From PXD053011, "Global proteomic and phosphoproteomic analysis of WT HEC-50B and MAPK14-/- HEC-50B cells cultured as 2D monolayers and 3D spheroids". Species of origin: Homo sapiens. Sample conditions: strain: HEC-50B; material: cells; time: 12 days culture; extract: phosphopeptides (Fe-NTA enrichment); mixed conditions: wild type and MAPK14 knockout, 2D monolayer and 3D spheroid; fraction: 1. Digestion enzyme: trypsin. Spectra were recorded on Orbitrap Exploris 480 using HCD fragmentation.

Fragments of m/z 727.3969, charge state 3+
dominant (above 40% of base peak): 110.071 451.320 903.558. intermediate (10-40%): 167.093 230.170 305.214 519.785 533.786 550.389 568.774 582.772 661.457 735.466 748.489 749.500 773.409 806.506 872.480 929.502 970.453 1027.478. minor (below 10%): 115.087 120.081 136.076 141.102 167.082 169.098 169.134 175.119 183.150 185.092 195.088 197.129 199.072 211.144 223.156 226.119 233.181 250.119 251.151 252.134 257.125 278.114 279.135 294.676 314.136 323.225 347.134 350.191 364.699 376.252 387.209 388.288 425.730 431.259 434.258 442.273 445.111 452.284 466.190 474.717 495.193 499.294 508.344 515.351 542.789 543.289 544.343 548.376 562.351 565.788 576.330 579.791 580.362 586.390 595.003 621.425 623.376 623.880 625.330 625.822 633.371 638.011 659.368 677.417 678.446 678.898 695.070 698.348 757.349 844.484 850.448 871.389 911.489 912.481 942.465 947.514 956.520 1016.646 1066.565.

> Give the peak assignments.
451.32	y1 +K[+304.2071]
550.39	y2 +V
621.43	y3 +A
678.45	y4 +G
735.47	y5 +G
806.51	y6 +A
903.56	y7 +P
452.28	y7^2
1016.65	y8 +L
757.35	b4
871.39	b5 +N
970.45	b6 +V
1027.48	b7 +G
582.77	b8^2 +H
431.26	b2-H3PO4
544.34	b3-H3PO4
659.37	b4-H3PO4
773.41	b5-H3PO4
872.48	b6-H3PO4
929.50	b7-H3PO4
1066.57	b8-H3PO4
533.79	b8-H3PO4^2
942.47	a6
141.10	internal-PA-CO
167.09	internal-GH-CO
169.10	internal-PA
183.15	internal-LP-CO
195.09	internal-GH
211.14	internal-LP
223.16	internal-HL-CO
226.12	internal-PAG
251.15	internal-HL
257.13	internal-AGGA
110.07	immonium H
305.21	intact tag

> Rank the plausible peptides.
[+304.2071]-GS[+79.9663]LDNVGHLPAGGAVK[+304.2071], near certain

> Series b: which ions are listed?
b4, b5, b6, b7 and b8.

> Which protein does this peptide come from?
Microtubule-associated protein 4 (MAP4, P27816), residues 1072 to 1087.